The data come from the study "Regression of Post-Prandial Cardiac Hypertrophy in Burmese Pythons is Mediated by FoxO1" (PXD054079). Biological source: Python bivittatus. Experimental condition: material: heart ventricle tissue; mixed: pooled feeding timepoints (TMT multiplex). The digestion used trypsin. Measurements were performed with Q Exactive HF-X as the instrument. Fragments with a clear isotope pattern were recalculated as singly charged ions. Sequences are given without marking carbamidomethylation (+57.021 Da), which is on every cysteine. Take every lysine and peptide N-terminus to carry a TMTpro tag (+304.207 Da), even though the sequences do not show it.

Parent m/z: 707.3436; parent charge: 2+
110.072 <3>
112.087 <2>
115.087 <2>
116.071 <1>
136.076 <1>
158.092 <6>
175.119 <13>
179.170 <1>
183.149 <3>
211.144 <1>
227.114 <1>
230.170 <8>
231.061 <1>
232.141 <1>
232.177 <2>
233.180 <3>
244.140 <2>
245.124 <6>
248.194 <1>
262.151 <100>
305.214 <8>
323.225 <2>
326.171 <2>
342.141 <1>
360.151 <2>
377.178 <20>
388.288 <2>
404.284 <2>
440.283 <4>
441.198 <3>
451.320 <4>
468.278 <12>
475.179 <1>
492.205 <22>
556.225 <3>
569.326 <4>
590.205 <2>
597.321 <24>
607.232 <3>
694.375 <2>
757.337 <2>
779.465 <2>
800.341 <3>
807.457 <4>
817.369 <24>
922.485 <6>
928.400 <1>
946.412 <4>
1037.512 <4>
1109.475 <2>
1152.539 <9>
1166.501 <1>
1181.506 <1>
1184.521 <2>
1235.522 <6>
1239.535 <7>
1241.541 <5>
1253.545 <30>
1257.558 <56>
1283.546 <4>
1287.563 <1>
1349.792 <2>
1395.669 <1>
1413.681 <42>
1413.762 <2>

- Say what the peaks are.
  175.12 (y1), 262.15 (y2), 377.18 (y3), 492.21 (y4), 607.23 (y5), 817.37 (y7), 946.41 (y8), 468.28 (b1), 597.32 (b2), 694.38 (b3), 807.46 (b4), 922.49 (b5), 1037.51 (b6), 1152.54 (b7), 158.09 (y1-NH3), 244.14 (y2-H2O), 245.12 (y2-NH3), 360.15 (y3-NH3), 475.18 (y4-NH3), 590.21 (y5-NH3), 800.34 (y7-NH3), 928.40 (y8-H2O), 440.28 (a1), 569.33 (a2), 779.47 (a4), 1413.68 (prec), 183.15 (int(PI-CO)), 211.14 (int(PI)), 231.06 (int(DD)), 326.17 (int(PID)), 441.20 (int(PIDD)), 556.23 (int(PIDDD)), 112.09 (imm(R-NH3)), 136.08 (imm(Y)), 305.21 (tag ion)

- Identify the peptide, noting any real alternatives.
  YEPIDDDSR
Confidence in the match: 99%

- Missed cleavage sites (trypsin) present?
  None.

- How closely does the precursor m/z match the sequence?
  With a calculated m/z of 707.3445, the error comes to -1.3 ppm.

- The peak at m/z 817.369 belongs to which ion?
  The peak at m/z 817.369 is y7: the last 7 residues (PIDDDSR), charge 1+.